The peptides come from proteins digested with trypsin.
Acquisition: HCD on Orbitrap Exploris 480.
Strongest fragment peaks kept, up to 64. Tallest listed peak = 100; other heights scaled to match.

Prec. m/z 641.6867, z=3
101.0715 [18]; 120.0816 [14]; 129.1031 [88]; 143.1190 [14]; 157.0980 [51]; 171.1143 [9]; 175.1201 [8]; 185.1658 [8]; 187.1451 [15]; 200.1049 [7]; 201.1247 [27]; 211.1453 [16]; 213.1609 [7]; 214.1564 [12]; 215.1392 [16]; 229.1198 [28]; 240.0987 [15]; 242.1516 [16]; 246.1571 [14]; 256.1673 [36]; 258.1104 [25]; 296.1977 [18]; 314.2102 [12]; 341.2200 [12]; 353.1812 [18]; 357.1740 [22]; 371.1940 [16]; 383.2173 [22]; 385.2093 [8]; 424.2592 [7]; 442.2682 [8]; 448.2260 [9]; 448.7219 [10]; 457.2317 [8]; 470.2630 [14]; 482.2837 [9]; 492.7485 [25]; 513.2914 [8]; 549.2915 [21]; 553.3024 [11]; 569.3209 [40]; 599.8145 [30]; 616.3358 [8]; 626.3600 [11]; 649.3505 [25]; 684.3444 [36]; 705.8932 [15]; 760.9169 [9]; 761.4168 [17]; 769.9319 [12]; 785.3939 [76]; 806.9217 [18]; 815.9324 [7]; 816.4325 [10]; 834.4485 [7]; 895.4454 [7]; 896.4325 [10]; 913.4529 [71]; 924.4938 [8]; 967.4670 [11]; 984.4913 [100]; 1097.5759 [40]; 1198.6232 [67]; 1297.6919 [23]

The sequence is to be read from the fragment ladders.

The precursor sits at m/z 641.6867 with charge 3+, so the neutral mass is 1922.038 Da.

Stepping through the y ions from the C-terminus, beginning from water plus a proton (19.018):
y1 175.1201: +156.1023 = R
y2 246.1571: +71.0370 = A
y3 383.2173: +137.0602 = H
y4 482.2837: +99.0664 = V
y5 569.3209: +87.0372 = S
y6 684.3444: +115.0235 = D
y7 785.3939: +101.0495 = T
y8 913.4529: +128.0590 = Q
y9 984.4913: +71.0384 = A
y10 1097.5759: +113.0846 = L/I
y11 1198.6232: +101.0473 = T
y12 1297.6919: +99.0687 = V
MH+ exceeds the last y ion by 625.35, corresponding to a gap, left open

Stepping through the b ions from the N-terminus, beginning from a proton (1.007):
b ion 157.0980: +156.0907 = a gap consistent with R, or G + V
b ion 256.1673: +99.0693 = V
b ion 385.2093: +129.0420 = E
b ion 626.3600: +241.1507 = a gap consistent with L/I + Q

These steps get as far as <156.0907>VE<241.1507>VTLAQTDSVHAR, leaving the gaps open. Each L may be isoleucine.

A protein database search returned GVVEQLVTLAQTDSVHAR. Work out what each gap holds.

156.0907 = GV (calculated 156.090)
241.1507 = QL (calculated 241.143)
Whole peptide: calculated 1922.022 Da, measured 1922.038.

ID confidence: almost certain, 99%
Peaks accounted for: [(175.1201, "y1"), (246.1571, "y2"), (383.2173, "y3"), (482.2837, "y4"), (569.3209, "y5"), (684.3444, "y6"), (785.3939, "y7"), (913.4529, "y8"), (457.2317, "y8++"), (984.4913, "y9"), (492.7485, "y9++"), (1097.5759, "y10"), (549.2915, "y10++"), (1198.6232, "y11"), (599.8145, "y11++"), (1297.6919, "y12"), (649.3505, "y12++"), (705.8932, "y13++"), (834.4485, "y15++"), (157.0980, "b2"), (256.1673, "b3"), (385.2093, "b4"), (626.3600, "b6"), (895.4454, "y8-H2O"), (896.4325, "y8-NH3"), (448.2260, "y8-H2O++"), (448.7219, "y8-NH3++"), (967.4670, "y9-NH3"), (760.9169, "y14-H2O++"), (129.1031, "a2"), (185.1658, "int LV-CO"), (187.1451, "int TL-CO"), (200.1049, "int AQ"), (201.1247, "int VT"), (213.1609, "int LV"), (214.1564, "int QL-CO"), (215.1392, "int TL"), (229.1198, "int VE"), (240.0987, "int EQ-H2O"), (242.1516, "int QL"), (258.1104, "int EQ"), (296.1977, "int LVT-H2O"), (314.2102, "int LVT"), (341.2200, "int QLV"), (353.1812, "int EQL-H2O"), (371.1940, "int EQL"), (442.2682, "int QLVT"), (470.2630, "int VEQL"), (101.0715, "imm Q")]